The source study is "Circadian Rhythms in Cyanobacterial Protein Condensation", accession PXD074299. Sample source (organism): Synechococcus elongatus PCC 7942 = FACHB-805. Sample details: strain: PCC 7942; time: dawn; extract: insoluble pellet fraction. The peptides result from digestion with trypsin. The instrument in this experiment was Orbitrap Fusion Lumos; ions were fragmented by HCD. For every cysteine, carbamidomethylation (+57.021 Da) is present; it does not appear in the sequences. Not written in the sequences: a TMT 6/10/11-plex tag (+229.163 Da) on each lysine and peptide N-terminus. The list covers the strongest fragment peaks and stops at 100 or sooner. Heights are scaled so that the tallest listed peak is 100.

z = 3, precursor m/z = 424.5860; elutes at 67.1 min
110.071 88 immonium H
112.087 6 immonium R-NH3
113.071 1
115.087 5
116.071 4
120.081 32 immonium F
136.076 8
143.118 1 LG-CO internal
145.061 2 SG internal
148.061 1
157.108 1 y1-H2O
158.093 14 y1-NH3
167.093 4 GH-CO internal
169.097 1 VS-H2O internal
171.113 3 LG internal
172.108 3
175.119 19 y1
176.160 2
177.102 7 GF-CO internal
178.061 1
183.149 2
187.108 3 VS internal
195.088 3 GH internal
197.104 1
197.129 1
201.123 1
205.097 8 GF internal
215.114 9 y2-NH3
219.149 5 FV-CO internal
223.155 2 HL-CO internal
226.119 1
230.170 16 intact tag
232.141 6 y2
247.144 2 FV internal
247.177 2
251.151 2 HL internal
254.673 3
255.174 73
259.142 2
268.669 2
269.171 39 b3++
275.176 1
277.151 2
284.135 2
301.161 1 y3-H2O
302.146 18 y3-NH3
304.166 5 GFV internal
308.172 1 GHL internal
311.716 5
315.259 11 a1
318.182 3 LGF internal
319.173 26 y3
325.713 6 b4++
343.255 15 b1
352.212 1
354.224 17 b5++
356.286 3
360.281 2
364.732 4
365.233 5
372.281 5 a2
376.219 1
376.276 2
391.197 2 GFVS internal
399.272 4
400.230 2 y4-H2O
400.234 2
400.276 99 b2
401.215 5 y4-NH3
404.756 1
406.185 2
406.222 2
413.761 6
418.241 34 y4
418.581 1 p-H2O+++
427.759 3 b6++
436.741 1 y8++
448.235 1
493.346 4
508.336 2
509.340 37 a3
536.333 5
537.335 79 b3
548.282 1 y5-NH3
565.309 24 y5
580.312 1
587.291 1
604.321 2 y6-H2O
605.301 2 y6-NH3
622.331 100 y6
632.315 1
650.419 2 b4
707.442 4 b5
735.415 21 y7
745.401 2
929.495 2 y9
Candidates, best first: {"IGHLGFVSGR": "secure"}
Formula: C55[13C]4H95N16[15N]O14
Monoisotopic mass: 1270.7349 Da
Precursor mass error: +1.0 ppm
Matched intensity: 82%
Bonds covered: 9 of 9
From protein: Serine--glyoxylate transaminase (Synpcc7942_0191, Q31RU6)
Position in protein: 337-346
Neutral mass: 1270.736 Da
Order taken from the database: none